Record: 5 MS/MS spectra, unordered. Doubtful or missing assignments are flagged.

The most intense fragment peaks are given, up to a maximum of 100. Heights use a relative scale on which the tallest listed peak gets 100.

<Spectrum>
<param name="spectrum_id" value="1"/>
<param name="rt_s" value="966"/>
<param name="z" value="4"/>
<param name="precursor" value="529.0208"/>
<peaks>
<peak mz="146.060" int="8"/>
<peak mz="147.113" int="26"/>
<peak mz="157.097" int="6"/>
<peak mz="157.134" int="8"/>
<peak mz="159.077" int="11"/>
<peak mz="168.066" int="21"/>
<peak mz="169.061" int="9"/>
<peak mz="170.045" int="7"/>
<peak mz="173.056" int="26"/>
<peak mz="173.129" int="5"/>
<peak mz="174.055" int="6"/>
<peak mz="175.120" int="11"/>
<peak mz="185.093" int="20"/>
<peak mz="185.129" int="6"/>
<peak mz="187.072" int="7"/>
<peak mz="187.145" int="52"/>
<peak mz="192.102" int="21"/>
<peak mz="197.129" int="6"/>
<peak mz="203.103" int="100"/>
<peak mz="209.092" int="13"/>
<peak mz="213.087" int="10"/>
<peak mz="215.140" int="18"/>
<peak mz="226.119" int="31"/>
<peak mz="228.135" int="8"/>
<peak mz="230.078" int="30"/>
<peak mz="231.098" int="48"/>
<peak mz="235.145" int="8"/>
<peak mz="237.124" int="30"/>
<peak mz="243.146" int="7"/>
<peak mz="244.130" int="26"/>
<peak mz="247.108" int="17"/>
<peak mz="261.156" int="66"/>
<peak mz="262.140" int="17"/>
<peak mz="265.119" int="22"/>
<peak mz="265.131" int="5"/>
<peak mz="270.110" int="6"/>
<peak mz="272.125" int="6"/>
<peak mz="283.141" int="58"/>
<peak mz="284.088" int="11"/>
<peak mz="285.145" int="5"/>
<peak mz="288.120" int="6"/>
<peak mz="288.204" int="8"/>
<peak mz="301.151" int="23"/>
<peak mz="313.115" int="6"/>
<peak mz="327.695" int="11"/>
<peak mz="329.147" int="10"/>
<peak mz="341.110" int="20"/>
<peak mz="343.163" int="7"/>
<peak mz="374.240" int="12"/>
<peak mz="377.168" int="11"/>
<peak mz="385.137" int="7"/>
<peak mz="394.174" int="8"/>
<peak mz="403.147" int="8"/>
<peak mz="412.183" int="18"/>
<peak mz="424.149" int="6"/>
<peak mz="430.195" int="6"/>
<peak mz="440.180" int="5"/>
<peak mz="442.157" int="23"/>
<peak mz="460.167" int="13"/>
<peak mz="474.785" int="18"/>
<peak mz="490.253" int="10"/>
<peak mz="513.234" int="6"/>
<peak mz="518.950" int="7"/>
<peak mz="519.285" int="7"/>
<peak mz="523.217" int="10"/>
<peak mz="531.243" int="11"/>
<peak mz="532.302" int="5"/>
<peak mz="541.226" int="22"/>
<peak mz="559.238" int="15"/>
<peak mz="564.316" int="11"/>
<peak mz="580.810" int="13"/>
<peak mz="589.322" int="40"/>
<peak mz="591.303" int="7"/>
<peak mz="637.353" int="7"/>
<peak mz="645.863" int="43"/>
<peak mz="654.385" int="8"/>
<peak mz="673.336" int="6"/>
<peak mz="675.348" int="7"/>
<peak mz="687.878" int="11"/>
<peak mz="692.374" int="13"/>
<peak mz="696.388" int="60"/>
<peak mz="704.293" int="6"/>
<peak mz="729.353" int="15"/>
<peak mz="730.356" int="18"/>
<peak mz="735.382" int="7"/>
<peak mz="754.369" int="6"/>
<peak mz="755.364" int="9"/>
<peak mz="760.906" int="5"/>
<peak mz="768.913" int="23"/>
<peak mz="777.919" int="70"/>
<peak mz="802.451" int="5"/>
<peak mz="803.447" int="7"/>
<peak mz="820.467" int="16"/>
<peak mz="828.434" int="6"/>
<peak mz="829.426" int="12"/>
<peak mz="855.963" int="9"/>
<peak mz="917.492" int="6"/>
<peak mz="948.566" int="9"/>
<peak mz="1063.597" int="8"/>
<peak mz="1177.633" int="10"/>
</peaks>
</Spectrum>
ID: TEGDGVYTLNDKKQW(+3.99)INK (0.90)
Residues the ladder does not order: T1-E2
Marked peaks:
147.113,y1
261.156,y2
374.240,y3
564.316,y4
692.374,y5
820.467,y6
948.566,y7
474.785,y7(2+)
1063.597,y8
532.302,y8(2+)
1177.633,y9
589.322,y9(2+)
645.863,y10(2+)
696.388,y11(2+)
777.919,y12(2+)
518.950,y12(3+)
855.963,y14(2+)
231.098,b2
288.120,b3
403.147,b4
460.167,b5
559.238,b6
243.146,y2-18
244.130,y2-17
675.348,y5-17
803.447,y6-17
580.810,y9-17(2+)
637.353,y10-17(2+)
687.878,y11-17(2+)
768.913,y12-18(2+)
213.087,b2-18
270.110,b3-18
385.137,b4-18
442.157,b5-18
541.226,b6-18
704.293,b7-18
203.103,a2
531.243,a6
157.097,int GV
159.077,int EG-28
169.061,int EG-18
173.056,int GD
187.072,int EG
187.145,int TL-28
197.129,int TL-18
215.140,int TL
228.135,int LN
230.078,int ND
237.124,int YT-28
247.108,int YT-18
265.119,int YT
272.125,int DGV
329.147,int GDGV
343.163,int LND
519.285,y12(3+) M+1

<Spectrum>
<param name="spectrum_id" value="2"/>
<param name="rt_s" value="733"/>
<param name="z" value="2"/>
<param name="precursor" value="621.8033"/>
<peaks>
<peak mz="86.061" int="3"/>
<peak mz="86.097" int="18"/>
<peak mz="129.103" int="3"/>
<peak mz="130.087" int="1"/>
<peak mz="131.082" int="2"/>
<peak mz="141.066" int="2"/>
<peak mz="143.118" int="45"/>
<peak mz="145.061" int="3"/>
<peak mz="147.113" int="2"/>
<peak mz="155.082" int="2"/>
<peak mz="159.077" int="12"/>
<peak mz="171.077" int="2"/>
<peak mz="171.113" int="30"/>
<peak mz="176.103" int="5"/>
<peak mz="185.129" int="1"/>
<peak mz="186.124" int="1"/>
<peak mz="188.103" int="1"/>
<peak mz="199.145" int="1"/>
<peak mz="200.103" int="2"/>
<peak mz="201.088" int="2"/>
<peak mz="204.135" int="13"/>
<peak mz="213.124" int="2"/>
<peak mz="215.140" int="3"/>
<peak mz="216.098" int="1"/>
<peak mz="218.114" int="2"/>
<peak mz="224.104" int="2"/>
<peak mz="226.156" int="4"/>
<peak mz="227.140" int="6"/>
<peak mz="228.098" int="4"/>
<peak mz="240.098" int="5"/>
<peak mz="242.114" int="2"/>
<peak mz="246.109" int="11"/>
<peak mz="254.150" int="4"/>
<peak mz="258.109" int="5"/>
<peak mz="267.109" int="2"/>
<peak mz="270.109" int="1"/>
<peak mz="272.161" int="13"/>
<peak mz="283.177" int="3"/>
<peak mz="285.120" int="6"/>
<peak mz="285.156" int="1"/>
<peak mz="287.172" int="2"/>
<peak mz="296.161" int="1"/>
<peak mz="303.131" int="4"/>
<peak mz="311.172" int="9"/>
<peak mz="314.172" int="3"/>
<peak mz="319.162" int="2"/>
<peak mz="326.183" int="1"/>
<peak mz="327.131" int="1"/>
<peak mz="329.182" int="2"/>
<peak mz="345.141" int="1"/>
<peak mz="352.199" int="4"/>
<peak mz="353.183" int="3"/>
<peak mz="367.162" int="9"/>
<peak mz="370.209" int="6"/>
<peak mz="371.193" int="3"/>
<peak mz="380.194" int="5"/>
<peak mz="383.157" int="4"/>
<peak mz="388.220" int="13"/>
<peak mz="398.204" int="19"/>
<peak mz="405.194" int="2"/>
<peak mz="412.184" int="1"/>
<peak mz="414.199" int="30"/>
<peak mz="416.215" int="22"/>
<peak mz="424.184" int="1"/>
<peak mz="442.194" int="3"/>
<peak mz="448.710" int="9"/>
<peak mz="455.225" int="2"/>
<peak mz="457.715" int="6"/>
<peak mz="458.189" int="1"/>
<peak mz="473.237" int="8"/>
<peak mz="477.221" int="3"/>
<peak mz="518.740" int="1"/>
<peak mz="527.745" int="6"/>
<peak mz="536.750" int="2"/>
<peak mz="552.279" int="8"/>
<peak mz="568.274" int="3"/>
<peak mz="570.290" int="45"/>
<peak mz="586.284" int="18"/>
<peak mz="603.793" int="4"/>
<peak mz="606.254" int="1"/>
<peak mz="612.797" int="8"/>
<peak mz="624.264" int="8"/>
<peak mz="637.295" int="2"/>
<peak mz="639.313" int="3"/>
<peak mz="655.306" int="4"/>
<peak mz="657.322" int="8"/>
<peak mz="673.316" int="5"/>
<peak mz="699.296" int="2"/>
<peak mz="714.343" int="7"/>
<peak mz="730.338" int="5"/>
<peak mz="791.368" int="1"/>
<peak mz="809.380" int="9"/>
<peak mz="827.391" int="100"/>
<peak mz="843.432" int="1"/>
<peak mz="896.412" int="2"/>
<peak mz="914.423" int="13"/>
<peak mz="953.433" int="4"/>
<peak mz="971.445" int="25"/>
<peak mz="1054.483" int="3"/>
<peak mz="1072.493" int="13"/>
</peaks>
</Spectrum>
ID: GLTGSP(+15.99)GSPGPDGK (0.60); or GLTGSPGSP(+15.99)GPDGK (0.15)
Positional isomers that this scan does not fully resolve.
Marked peaks, assuming the first:
147.113,y1
204.135,y2
319.162,y3
473.237,y5
570.290,y6
657.322,y7
714.343,y8
414.199,y9(2+)
914.423,y10
457.715,y10(2+)
971.445,y11
1072.493,y12
536.750,y12(2+)
171.113,b2
272.161,b3
329.182,b4
416.215,b5
586.284,b7
673.316,b8
827.391,b10
129.103,y1-18
130.087,y1-17
186.124,y2-18
455.225,y5-18
552.279,y6-18
639.313,y7-18
405.194,y9-18(2+)
896.412,y10-18
448.710,y10-18(2+)
953.433,y11-18
477.221,y11-18(2+)
1054.483,y12-18
527.745,y12-18(2+)
254.150,b3-18
311.172,b4-18
398.204,b5-18
568.274,b7-18
655.306,b8-18
809.380,b10-18
143.118,a2
388.220,a5
612.797,precursor-18(2+)
131.082,int TG-28
141.066,int TG-18
145.061,int GS
155.082,int PG
159.077,int TG
171.077,int P(+15.99)G
201.088,int SP(+15.99)
215.140,int LT
224.104,int GSP-18
228.098,int TGS-18
240.098,int GSP(+15.99)-18
242.114,int GSP
246.109,int TGS
258.109,int GSP(+15.99)
270.109,int GPD
327.131,int GPDG
345.141,int SP(+15.99)GS
367.162,int PGPD
412.184,int P(+15.99)GSPG
424.184,int PGPDG
86.097,immonium L/I

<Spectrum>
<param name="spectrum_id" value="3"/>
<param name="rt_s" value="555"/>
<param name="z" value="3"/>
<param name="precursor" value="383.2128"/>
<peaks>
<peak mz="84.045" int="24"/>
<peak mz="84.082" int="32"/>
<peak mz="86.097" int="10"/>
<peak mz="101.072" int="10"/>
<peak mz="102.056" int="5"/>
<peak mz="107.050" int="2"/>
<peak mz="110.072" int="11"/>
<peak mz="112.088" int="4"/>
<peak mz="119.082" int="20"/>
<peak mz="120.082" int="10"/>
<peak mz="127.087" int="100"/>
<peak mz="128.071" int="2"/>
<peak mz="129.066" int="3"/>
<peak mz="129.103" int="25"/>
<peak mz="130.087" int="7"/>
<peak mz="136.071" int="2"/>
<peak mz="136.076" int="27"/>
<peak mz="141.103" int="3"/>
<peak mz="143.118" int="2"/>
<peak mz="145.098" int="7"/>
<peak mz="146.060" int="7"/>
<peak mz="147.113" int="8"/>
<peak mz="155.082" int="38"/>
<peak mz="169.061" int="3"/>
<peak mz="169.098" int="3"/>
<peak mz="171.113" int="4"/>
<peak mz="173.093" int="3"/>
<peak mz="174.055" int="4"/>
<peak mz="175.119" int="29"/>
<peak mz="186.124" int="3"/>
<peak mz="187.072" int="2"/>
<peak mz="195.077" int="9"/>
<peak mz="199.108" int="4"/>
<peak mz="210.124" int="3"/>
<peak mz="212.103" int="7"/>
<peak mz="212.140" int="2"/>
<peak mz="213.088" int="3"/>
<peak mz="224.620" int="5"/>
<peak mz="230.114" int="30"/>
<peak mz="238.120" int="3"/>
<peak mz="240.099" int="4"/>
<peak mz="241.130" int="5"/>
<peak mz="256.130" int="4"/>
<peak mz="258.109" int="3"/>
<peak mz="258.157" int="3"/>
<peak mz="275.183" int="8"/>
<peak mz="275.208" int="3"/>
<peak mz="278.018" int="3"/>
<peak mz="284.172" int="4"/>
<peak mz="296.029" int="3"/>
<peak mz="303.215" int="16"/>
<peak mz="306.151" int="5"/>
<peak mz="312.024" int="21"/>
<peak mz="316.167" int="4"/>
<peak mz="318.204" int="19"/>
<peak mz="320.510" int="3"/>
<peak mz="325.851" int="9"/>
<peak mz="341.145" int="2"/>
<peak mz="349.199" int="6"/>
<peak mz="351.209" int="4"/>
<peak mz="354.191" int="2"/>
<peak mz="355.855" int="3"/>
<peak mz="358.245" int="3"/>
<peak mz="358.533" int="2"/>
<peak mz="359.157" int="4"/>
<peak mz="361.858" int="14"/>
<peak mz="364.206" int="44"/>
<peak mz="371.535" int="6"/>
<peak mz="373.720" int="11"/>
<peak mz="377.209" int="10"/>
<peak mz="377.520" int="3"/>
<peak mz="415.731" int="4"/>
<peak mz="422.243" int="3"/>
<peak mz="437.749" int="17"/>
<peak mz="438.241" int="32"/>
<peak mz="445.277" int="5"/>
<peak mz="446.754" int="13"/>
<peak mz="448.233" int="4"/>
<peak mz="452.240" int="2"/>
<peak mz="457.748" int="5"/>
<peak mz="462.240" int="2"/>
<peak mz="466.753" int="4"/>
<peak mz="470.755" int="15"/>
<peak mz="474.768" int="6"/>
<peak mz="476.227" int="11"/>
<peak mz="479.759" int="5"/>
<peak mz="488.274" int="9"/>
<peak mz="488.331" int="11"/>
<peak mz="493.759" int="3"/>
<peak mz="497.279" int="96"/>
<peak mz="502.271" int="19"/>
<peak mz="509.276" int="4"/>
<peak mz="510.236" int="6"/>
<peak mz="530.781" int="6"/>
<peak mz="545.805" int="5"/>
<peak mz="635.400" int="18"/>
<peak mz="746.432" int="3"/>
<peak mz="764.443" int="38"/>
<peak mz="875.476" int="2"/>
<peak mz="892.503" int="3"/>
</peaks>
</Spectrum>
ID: GPTQEFK(+57.02)KR (0.75)
Marked peaks:
175.119,y1
303.215,y2
488.331,y3
635.400,y4
318.204,y4(2+)
764.443,y5
892.503,y6
446.754,y6(2+)
497.279,y7(2+)
545.805,y8(2+)
364.206,y8(3+)
155.082,b2
256.130,b3
746.432,y5-18
373.720,y5-18(2+)
875.476,y6-17
437.749,y6-18(2+)
438.241,y6-17(2+)
488.274,y7-18(2+)
238.120,b3-18
127.087,a2
377.209,precursor-18(3+)
171.113,int PT-28
199.108,int PT
212.103,int TQ-18
230.114,int TQ
240.099,int QE-18
258.109,int QE
341.145,int TQE-18
359.157,int TQE
84.045,immonium E-18
84.082,immonium K-17
101.072,immonium Q
102.056,immonium E
112.088,immonium R-17
120.082,immonium F

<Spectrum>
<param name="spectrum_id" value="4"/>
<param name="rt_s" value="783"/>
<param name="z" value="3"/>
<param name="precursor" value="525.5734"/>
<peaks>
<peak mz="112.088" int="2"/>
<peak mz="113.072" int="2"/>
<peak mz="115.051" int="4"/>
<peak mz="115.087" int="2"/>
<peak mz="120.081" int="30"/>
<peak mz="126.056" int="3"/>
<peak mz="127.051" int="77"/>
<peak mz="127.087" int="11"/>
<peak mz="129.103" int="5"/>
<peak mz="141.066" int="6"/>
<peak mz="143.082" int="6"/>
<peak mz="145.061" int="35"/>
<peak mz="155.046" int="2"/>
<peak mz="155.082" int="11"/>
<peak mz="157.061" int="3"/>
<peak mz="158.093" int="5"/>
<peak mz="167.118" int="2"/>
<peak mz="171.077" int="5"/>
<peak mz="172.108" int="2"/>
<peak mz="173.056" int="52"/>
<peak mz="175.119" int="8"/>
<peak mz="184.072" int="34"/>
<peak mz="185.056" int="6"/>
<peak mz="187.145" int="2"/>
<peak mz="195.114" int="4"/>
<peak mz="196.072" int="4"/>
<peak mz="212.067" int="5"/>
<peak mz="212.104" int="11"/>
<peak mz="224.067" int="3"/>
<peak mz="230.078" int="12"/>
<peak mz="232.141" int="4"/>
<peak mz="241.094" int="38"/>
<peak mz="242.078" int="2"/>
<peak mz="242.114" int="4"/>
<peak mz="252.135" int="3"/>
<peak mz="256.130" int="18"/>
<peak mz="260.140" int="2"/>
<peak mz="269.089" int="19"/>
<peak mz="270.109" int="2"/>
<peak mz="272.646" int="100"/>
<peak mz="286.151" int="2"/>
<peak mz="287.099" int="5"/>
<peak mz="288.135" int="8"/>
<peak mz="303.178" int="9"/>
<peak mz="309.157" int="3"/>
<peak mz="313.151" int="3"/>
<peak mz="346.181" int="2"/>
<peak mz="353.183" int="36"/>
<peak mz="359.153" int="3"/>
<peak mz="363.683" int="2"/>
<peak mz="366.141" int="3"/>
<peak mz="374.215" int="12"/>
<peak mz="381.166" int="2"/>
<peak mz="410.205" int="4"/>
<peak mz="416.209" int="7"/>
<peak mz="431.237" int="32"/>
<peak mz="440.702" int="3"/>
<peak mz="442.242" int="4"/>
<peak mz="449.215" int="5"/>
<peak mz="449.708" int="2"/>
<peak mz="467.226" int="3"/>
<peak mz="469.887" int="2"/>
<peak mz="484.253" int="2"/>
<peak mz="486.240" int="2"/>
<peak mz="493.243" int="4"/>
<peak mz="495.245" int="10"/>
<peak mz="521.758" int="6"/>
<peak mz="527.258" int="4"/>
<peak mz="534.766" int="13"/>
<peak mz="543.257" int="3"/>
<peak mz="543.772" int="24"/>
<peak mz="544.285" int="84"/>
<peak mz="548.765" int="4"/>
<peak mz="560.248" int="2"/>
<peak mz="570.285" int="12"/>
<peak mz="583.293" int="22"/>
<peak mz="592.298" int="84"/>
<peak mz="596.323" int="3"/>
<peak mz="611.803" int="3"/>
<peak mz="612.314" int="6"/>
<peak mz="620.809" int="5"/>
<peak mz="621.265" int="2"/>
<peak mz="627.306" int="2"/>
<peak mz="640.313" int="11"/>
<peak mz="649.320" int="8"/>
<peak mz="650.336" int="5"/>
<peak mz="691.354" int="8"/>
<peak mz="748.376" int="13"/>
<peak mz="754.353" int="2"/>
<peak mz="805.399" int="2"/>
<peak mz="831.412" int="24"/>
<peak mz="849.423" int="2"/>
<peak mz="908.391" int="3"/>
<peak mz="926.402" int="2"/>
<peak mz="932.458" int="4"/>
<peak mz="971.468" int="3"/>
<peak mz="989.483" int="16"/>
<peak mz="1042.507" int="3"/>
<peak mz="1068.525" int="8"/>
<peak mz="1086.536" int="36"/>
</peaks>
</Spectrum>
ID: (+57.02)-GDGGPPGMTGFP(+15.99)GAAGR (0.40)
Marked peaks:
175.119,y1
232.141,y2
303.178,y3
374.215,y4
431.237,y5
544.285,y6
272.646,y6(2+)
691.354,y7
346.181,y7(2+)
748.376,y8
849.423,y9
449.215,y15(3+)
115.051,b1
230.078,b2
287.099,b3
158.093,y1-17
286.151,y3-17
527.258,y6-17
831.412,y9-18
416.209,y9-18(2+)
212.067,b2-18
269.089,b3-18
212.104,int GGP
242.114,int P(+15.99)GA
252.135,int GPP
309.157,int GGPP
313.151,int P(+15.99)GAA
112.088,immonium R-17
120.081,immonium F

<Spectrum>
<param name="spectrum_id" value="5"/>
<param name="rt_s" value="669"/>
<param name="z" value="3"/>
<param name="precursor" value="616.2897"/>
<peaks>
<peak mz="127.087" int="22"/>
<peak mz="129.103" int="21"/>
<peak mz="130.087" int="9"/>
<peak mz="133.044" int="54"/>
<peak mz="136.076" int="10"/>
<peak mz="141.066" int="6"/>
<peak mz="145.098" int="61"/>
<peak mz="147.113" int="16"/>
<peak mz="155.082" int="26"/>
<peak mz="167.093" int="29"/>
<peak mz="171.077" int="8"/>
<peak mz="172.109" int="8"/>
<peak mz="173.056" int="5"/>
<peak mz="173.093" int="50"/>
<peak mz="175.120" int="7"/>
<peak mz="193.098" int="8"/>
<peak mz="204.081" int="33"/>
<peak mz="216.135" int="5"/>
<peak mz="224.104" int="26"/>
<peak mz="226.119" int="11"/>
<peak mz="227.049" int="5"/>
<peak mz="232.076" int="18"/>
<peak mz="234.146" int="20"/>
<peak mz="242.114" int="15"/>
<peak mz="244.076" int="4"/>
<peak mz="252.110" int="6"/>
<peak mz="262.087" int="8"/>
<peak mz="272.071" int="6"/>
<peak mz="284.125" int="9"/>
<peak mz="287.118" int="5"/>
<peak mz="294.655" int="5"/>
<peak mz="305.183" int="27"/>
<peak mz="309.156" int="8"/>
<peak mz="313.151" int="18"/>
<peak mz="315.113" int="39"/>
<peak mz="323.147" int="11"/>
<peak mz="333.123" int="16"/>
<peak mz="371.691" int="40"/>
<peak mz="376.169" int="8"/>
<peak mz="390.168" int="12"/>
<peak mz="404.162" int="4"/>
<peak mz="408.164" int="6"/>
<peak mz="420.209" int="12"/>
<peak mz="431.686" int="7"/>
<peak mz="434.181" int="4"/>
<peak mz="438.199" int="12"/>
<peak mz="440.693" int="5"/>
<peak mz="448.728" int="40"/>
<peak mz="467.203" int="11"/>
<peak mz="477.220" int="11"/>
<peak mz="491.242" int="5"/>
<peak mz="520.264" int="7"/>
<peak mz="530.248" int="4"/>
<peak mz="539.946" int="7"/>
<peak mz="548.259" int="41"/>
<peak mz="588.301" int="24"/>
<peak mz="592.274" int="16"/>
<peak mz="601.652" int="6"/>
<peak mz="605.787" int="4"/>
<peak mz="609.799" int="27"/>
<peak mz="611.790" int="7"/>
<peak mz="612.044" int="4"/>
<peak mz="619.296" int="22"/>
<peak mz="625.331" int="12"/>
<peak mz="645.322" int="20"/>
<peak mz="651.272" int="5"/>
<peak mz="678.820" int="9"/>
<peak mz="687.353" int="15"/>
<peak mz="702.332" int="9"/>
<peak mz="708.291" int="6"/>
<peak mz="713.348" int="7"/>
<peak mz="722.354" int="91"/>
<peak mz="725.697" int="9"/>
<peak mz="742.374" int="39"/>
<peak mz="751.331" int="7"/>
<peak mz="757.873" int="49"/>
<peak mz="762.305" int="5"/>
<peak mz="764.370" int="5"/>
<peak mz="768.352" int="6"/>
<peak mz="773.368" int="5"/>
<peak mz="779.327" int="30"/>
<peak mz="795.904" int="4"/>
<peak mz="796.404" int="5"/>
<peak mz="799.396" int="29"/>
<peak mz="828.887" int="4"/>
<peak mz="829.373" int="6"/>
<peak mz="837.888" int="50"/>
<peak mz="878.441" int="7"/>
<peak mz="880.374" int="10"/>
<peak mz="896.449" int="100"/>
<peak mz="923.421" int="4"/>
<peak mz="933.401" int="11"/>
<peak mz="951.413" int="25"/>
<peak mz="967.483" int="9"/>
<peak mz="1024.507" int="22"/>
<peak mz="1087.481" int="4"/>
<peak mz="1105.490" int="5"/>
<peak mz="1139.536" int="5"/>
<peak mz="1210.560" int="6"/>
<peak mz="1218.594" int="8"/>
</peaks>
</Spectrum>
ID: ATC(+57.02)APQH(+57.02)GAPGPGPADASK (0.90)
Source protein: Filamin-A (FLNA, P21333); Protein positions: 2541-2559; Organism: Homo sapiens; Residues the ladder does not order: A1-T2, P5-Q6
Marked peaks:
147.113,y1
234.146,y2
305.183,y3
420.209,y4
491.242,y5
588.301,y6
294.655,y6(2+)
645.322,y7
742.374,y8
371.691,y8(2+)
799.396,y9
896.449,y10
448.728,y10(2+)
967.483,y11
1024.507,y12
1218.594,y13
609.799,y13(2+)
722.354,y15(2+)
757.873,y16(2+)
837.888,y17(2+)
173.093,b2
333.123,b3
404.162,b4
880.374,b8
440.693,b8(2+)
951.413,b9
1105.490,b11
129.103,y1-18
130.087,y1-17
216.135,y2-18
878.441,y10-18
713.348,y15-18(2+)
828.887,y17-18(2+)
829.373,y17-17(2+)
155.082,b2-18
315.113,b3-18
431.686,b8-18(2+)
933.401,b9-18
467.203,b9-18(2+)
1087.481,b11-18
145.098,a2
923.421,a9
204.081,int C(+57.02)A-28
226.119,int PQ
232.076,int C(+57.02)A
244.076,int TC(+57.02)-18
252.110,int H(+57.02)G
262.087,int TC(+57.02)
284.125,int PAD
309.156,int PGPG
323.147,int QH(+57.02)
438.199,int PGPAD
477.220,int PQH(+57.02)G
548.259,int PQH(+57.02)GA
133.044,immonium C(cam)

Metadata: The sample was prepared from Homo sapiens. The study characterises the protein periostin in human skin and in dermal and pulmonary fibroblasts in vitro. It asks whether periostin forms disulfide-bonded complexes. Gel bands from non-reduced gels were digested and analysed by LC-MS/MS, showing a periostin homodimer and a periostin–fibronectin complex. Digest: trypsin. Precursors were fragmented using HCD; instrument: Orbitrap Eclipse.